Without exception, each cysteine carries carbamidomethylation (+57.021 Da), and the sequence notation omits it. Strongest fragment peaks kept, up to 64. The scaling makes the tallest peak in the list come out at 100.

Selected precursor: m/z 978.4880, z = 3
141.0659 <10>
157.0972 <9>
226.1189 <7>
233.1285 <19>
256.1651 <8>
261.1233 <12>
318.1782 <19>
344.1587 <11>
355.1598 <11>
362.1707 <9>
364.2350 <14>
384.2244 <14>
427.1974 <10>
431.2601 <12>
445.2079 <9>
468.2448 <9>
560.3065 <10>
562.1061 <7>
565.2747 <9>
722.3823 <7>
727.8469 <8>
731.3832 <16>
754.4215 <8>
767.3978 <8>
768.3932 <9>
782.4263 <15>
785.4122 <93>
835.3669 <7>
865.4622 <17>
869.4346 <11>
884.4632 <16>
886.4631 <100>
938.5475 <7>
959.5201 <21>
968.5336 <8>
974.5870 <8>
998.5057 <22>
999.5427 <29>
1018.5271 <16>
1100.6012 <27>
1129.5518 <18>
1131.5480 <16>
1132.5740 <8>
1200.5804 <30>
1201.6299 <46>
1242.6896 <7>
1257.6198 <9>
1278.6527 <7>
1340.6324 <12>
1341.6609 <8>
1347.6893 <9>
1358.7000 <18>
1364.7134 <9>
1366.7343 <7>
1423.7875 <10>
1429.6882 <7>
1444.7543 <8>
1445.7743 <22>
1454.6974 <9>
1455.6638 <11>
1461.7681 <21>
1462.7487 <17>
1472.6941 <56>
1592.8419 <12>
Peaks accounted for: y3 +NGK 318.1782; y4 +I 431.2601; y5 +E 560.3065; y7 +PQ 785.4122; y8 +T 886.4631; y9 +I 999.5427; y10 +T 1100.6012; y11 +T 1201.6299; y12 +Y 1364.7134; y13 +P 1461.7681; y13^2 731.3832; b1 +[Carbamyl]-I 157.0972; b2 +V 256.1651; b3 +Q 384.2244; b7 884.4632; b8 +N 998.5057; b9 +M 1129.5518; b9^2 565.2747; b10 +A 1200.5804; b11 +G 1257.6198; b13 +TN 1472.6941; y7-17 768.3932; y8-17 869.4346; y12-17 1347.6893; y13-17 1444.7543; y13-18^2 722.3823; b4-17 468.2448; b6-18 767.3978; b12-18 1340.6324; b13-18 1454.6974; b13-17 1455.6638; b13-18^2 727.8469; int. PQ 226.1189; int. PY-28 233.1285; int. PY 261.1233; int. AGTN 344.1587; int. PQE 355.1598; int. PYT 362.1707
First choice: [Carbamyl]-IVQTYHVNMAGTNPYTTITPQEINGK, confident
Theoretical neutral mass: 2932.4389 Da
Share of listed intensity explained: 72%
Protein: Alpha-actinin-1 (ACTN1, P12814)
Location: 578-603
Protein's organism: Homo sapiens

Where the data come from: The biological source of the sample is Homo sapiens. The sample: strain: NB4; material: cells; medium: RPMI-1640; method: label-free nanoLC-MS/MS, Q Exactive, Top10 HCD. Digestion enzyme: trypsin. Which fragmentation method? HCD.